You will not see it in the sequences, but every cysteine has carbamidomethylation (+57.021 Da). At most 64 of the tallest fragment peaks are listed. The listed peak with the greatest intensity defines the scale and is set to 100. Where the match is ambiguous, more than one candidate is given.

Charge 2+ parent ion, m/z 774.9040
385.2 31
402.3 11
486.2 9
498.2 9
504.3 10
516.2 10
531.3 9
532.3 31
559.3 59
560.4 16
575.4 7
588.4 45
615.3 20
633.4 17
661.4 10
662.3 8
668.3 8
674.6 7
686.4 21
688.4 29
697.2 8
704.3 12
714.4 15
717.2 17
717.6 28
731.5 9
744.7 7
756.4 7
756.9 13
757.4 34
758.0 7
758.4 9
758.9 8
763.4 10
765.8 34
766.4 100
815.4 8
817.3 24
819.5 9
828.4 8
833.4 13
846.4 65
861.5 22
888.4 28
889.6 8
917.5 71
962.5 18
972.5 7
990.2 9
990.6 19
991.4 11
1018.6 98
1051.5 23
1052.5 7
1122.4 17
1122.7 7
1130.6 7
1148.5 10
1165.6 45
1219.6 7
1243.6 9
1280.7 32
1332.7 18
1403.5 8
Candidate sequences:
* TLLVAYAEEPGVMR, probability 99%
Modified residues: none
Elemental formula: C69H113N17O21S
Monoisotopic mass: 1547.8018 Da
Precursor mass error: -5.4 ppm
Intensity explained: 29%
Bond coverage: 7 of 13
Protein's organism: Prymnesium parvum
Observed mass: 1547.793 Da
Residues the ladder does not order: T1-V4, P10-V12, M13-R14
Annotated peaks: 498.2 [b5]; 559.3 [y5]; 560.4 [y5 iso1]; 633.4 [a6]; 661.4 [b6]; 688.4 [y6]; 714.4 [b7-H2O]; 765.8 [precursor-H2O^2+]; 817.3 [y7]; 833.4 [a8]; 861.5 [b8]; 888.4 [y8]; 889.6 [y8 iso1]; 962.5 [a9]; 972.5 [b9-H2O]; 990.6 [b9]; 1051.5 [y9]; 1052.5 [y9 iso1]; 1122.7 [y10]; 1243.6 [b12]

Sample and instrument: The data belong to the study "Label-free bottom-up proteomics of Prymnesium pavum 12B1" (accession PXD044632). This sample is of Prymnesium parvum origin. Sample conditions: strain: 12B1; material: lyophilized cell pellet; extract: tryptic peptides (urea/SDS lysate). Digestion: trypsin. Instrument used: Orbitrap Fusion. Fragmentation used: CID. The fragment scans are low resolution (about ±0.5 m/z).